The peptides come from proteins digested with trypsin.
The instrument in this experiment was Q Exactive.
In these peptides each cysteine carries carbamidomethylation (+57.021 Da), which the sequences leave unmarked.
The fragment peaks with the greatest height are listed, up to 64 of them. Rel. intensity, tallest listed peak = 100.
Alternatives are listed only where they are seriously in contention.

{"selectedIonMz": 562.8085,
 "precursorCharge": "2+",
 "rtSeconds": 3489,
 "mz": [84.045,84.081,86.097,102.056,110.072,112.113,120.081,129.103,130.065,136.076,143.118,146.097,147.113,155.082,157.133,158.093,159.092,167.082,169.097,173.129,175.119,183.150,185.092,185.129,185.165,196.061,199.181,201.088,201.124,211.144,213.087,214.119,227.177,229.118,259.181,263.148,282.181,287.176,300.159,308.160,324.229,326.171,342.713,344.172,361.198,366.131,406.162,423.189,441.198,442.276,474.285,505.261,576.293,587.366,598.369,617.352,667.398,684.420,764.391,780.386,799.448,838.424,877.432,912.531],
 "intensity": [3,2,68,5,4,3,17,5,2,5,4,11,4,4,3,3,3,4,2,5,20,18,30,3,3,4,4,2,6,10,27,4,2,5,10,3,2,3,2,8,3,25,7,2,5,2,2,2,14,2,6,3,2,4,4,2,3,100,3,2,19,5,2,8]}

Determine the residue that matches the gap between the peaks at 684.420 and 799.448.
Spacing 115.028 -> aspartate (D), residue mass 115.027.

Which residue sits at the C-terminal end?
R (arginine).

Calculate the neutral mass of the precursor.
Subtract 1.00728 from the m/z and multiply the result by 2: 1123.602 Da.

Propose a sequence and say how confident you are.
DPLDPLLWR
P(correct): 99%

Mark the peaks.
86.097 immonium L/I, 158.093 y1-NH3, 159.092 immonium W, 175.119 y1, 183.150 int. PL-CO, 185.092 a2, 199.181 int. LL-CO, 201.124 int. LD-CO, 211.144 int. PL, 213.087 b2, 227.177 int. LL, 229.118 int. LD, 308.160 b3-H2O, 324.229 int. PLL, 326.171 b3, 342.713 y5++, 344.172 y2-NH3, 361.198 y2, 423.189 b4-H2O, 441.198 b4, 474.285 y3, 587.366 y4, 667.398 y5-NH3, 684.420 y5, 799.448 y6, 912.531 y7

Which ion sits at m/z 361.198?
m/z: 361.198 | Ion: y2 | Description: the last 2 residues (WR), charge 1+

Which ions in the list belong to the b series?
b2, b3 and b4.

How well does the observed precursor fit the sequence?
Calc. m/z 562.8086, error -0.1 ppm.